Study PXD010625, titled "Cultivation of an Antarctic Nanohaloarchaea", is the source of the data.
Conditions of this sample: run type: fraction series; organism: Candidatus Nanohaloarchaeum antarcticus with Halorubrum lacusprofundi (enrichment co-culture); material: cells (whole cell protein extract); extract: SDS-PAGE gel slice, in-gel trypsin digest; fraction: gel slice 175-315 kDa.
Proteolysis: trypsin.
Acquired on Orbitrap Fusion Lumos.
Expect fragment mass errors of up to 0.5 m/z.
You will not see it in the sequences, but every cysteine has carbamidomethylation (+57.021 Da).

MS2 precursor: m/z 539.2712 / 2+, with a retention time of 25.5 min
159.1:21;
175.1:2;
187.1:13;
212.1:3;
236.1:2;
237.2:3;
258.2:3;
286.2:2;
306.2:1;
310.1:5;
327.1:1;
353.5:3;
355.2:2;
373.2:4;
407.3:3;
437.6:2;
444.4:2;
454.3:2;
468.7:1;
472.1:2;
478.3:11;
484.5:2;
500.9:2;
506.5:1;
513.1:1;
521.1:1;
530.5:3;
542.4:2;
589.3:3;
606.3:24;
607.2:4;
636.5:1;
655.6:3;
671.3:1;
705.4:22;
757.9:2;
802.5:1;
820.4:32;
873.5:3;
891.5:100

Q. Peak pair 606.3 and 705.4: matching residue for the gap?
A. Spacing 99.1 -> valine (V), residue mass 99.1.

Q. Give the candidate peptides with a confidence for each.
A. SVADVQATMR [0.99]

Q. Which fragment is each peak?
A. y2 +MR = 306.2, y3 +T = 407.3, y4 +A = 478.3, y5 +Q = 606.3, y6 +V = 705.4, y6++ = 353.5, y7 +D = 820.4, y8 +A = 891.5, b2 +SV = 187.1, b3 +A = 258.2, b4 +D = 373.2, y5-NH3 = 589.3, y8-H2O = 873.5, b4-H2O = 355.2, a2 = 159.1, prec-H2O++ = 530.5, y5 isotope = 607.2

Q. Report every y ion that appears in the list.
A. y2, y3, y4, y5, y6, y7 and y8.

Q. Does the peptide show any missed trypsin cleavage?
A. No, none.

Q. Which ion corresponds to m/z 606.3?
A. Assignment for m/z 606.3: y5, i.e. the last 5 residues (QATMR), charge 1+.